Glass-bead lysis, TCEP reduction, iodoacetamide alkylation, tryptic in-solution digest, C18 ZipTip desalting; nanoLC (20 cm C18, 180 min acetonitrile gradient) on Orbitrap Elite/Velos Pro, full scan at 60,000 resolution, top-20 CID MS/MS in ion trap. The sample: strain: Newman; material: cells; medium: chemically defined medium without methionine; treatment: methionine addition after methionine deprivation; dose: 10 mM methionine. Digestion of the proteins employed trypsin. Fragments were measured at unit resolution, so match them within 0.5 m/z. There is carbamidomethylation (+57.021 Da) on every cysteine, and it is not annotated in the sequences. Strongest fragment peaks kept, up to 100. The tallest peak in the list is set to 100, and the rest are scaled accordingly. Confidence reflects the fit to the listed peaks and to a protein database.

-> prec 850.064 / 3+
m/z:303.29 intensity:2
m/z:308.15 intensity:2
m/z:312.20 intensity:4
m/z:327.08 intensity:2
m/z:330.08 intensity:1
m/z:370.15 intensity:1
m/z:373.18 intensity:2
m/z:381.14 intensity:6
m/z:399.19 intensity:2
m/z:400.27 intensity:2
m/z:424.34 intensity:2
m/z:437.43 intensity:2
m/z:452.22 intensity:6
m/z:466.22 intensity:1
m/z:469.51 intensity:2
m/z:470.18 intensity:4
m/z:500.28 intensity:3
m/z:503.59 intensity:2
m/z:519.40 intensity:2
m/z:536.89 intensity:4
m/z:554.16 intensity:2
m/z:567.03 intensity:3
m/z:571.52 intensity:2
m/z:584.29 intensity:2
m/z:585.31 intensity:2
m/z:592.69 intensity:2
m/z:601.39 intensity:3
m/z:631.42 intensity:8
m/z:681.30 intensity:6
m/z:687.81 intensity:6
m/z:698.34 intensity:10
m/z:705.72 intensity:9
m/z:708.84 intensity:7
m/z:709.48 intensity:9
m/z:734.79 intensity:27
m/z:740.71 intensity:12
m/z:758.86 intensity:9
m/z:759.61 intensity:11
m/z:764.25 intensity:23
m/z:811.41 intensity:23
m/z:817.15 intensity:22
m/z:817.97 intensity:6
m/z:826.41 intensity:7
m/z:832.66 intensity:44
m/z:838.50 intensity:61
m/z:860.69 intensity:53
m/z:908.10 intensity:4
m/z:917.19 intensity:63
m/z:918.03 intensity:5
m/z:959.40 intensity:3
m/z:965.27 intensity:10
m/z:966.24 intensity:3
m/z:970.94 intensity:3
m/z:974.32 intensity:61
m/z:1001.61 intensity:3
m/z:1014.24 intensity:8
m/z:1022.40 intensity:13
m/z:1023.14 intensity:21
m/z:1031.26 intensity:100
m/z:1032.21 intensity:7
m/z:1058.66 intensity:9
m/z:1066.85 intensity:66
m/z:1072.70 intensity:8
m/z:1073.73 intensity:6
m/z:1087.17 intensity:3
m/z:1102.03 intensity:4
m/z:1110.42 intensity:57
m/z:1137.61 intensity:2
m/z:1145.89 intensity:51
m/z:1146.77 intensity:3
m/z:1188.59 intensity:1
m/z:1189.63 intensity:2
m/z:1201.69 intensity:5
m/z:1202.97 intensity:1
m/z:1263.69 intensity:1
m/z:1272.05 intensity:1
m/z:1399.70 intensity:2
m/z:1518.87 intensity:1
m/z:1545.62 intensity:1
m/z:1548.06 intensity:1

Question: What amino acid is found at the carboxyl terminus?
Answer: Arginine (R).

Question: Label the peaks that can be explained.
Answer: 303.29 -> y2+; 631.42 -> y5+; 437.43 -> y7++; 1001.61 -> y8+; 1072.70 -> y9+; 536.89 -> y9++; 708.84 -> y12++; 759.61 -> y13++; 817.15 -> y14++; 860.69 -> y15++; 917.19 -> y16++; 974.32 -> y17++; 687.81 -> y18+++; 1066.85 -> y19++; 1110.42 -> y20++; 740.71 -> y20+++; 1145.89 -> y21++; 764.25 -> y21+++; 567.03 -> b11++; 838.50 -> b16++; 959.40 -> b18++; 908.10 -> y16-H2O++; 965.27 -> y17-H2O++; 312.20 -> b3-H2O+; 399.19 -> b4-H2O+; 470.18 -> b5-H2O+; 698.34 -> b7-H2O+; 811.41 -> b8-H2O+; 705.72 -> y19-H2O+++ or y19-NH3+++; 734.79 -> y20-H2O+++ or y20-NH3+++; 1014.24 -> b10-NH3+ or b19-H2O++; 1022.40 -> y18-H2O++ or y18-NH3++; 1031.26 -> y18++ or b10+; 1073.73 -> y9+ iso1

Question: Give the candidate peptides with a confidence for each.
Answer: EEASANNLSDTSQEAQEIQEAKR (0.99)

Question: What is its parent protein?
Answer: Uncharacterized protein (NWMN_1631, A0A0H3KH29), residues 109 to 131.